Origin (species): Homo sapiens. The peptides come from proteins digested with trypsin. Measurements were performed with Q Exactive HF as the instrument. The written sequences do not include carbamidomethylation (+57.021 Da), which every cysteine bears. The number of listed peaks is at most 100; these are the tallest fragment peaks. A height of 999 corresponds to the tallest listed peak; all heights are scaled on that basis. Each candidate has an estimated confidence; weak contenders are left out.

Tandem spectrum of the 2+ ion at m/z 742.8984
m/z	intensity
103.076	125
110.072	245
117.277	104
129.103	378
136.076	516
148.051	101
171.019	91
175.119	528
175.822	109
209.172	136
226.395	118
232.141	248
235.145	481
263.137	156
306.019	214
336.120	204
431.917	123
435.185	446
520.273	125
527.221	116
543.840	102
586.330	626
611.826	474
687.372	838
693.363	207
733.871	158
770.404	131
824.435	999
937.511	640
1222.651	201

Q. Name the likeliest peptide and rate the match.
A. VYGDIIHTPAKDR - almost certain, 99%

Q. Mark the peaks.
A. y_7 = 824.435 | y_6 = 687.372 | y_8 = 937.511 | y_5 = 586.330 | y_1 = 175.119 | imm Y = 136.076 | a_2 = 235.145 | y_11^2 = 611.826 | b_4 = 435.185 | imm H = 110.072 | y_12^2 = 693.363 | internal YGD = 336.120 | y_11 = 1222.651 | b_2 = 263.137

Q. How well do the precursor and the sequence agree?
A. Referenced to the computed m/z of 742.8964, the error is +2.6 ppm.